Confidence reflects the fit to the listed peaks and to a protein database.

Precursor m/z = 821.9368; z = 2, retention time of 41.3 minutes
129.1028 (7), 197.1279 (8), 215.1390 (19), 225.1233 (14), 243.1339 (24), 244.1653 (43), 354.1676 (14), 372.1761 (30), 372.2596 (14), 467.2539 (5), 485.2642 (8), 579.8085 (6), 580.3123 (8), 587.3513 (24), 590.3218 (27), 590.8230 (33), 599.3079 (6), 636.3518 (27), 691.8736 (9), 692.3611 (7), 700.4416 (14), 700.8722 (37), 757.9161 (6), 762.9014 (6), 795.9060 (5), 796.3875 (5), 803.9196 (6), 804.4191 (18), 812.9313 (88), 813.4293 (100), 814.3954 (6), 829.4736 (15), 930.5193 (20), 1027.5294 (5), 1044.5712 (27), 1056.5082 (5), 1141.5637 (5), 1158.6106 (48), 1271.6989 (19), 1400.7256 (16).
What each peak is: y2 = 244.1653 | y3 = 372.2596 | y5 = 587.3513 | y6 = 700.4416 | y7 = 829.4736 | y8 = 930.5193 | y9 = 1044.5712 | y10 = 1158.6106 | y10^2 = 579.8085 | y11 = 1271.6989 | y11^2 = 636.3518 | y12 = 1400.7256 | y12^2 = 700.8722 | b2 = 243.1339 | b3 = 372.1761 | b4 = 485.2642 | b5 = 599.3079 | b7 = 814.3954 | b9 = 1056.5082 | y1-18 = 129.1028 | y9-17 = 1027.5294 | y12-18^2 = 691.8736 | y12-17^2 = 692.3611 | b2-18 = 225.1233 | b3-18 = 354.1676 | b4-18 = 467.2539 | b7-18 = 796.3875 | a2 = 215.1390 | p-18^2 = 812.9313 | p-17^2 = 813.4293 | y10^2 M+1 = 580.3123
Proposed peptide: ELELNNTEISQKPK, 99%
Modified residues: none | Monoisotopic mass: 1641.8574 Da | Precursor mass error: +1.0 ppm | Share of listed intensity explained: 85% | Bond coverage: 10 of 13 | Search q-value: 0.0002 | Taxon: Schizosaccharomyces pombe | Observed mass: 1641.859 Da | Residues the ladder does not order: E1-L2, S10-Q11, P13-K14

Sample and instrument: Species sampled: Schizosaccharomyces pombe. Sample conditions: strain: h- cwf28-TAP::KanMX4; genotype: Cwf28 C-terminally TAP-tagged; material: tandem affinity purification eluate from cells; treatment: bait: Cwf28-TAP; medium: YE + 5S, 32 °C; extract: tandem affinity purification, tryptic digest. Protein cleavage by trypsin. Fragment spectra were generated by HCD and measured on LTQ Orbitrap Elite.